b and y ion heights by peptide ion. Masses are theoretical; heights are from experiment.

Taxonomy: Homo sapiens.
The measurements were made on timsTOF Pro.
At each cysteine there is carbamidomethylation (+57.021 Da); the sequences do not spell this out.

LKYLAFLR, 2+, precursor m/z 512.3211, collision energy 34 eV
288.203	32 = y2
435.271	20 = y3
506.309	9 = y4
619.393	40 = y5
782.456	100 = y6
910.551	26 = y7

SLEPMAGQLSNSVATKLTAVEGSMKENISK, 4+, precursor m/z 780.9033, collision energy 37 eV
330.166	58 = b3
425.229	89 = y7++
427.219	76 = b4
497.255	41 = y9++
558.259	65 = b5
561.777	83 = y10++
611.311	100 = y11++
629.296	40 = b6
697.353	41 = y13++
718.409	69 = y6
814.376	100 = b8
914.977	63 = b18++
936.482	43 = y8
993.503	56 = y9
997.035	39 = y19++
1054.057	49 = y20++
1097.573	65 = y21++
1122.546	48 = y10
1154.115	15 = y22++
1221.614	58 = y11
1266.146	71 = b25++
1347.694	54 = y26++
1393.699	34 = y13

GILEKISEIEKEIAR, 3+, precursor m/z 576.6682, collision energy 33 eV
284.197	85 = b3
371.229	77 = b7++
488.283	8 = y4
616.378	100 = y5
658.383	75 = y11++
741.451	95 = b7
745.420	73 = y6
870.493	83 = b8
1074.579	58 = y9

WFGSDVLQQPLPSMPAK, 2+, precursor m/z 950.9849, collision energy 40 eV
315.203	75 = y3
391.176	67 = b3
630.328	97 = y6
692.304	40 = b6
743.412	100 = y7
805.388	42 = b7
840.465	84 = y8
933.446	93 = b8
968.523	65 = y9
1061.505	58 = b9
1096.582	18 = y10
1271.642	67 = b11
1423.761	13 = y13